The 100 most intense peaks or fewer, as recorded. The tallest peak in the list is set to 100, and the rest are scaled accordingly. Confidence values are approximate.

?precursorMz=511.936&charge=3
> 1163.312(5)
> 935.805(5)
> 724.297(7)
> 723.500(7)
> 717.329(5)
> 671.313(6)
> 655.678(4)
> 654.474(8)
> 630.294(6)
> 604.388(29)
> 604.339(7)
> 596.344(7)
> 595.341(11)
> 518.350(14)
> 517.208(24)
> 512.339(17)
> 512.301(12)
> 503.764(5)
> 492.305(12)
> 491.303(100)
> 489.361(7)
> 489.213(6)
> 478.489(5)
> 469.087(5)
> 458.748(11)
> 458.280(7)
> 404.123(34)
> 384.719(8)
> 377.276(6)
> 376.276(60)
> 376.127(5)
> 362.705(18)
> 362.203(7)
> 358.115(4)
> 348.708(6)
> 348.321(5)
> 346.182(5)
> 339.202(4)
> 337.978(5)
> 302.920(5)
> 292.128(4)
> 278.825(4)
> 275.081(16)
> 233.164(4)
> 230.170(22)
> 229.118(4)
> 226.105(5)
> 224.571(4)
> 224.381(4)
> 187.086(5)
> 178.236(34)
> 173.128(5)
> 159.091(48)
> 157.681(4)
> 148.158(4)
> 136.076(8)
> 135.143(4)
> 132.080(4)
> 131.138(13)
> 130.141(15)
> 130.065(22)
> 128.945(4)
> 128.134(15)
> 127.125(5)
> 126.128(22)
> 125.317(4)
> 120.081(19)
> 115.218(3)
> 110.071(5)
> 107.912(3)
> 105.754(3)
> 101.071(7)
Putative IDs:
  C[Carbamidomethyl]NEIINWLDK[TMT6plex] (firm, 99%)
Chemical formula: C65[13C]4H109N16[15N]O20S | Calculated monoisotopic mass: 1532.7860 Da | Backbone bonds with an ion: 7 of 9 | Measured neutral mass: 1532.786 Da
Peak assignments: 126.128 (tag reporter), 127.125 (tag reporter), 128.134 (tag reporter), 130.141 (tag reporter), 131.138 (tag reporter), 159.091 (immonium W), 229.118 (LD internal), 230.170 (intact tag), 275.081 (b2), 376.127 (a3), 376.276 (y1), 377.276 (y1 iso1), 404.123 (b3), 489.213 (a4), 491.303 (y2), 492.305 (y2 iso1), 517.208 (b4), 604.388 (y3), 630.294 (b5)

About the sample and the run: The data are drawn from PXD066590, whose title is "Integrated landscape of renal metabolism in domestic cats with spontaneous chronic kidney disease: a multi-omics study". The analysed material came from Felis catus. Sample details: material: kidney medulla. Protein cleavage by trypsin. The mass spectrometer was Orbitrap Fusion Lumos.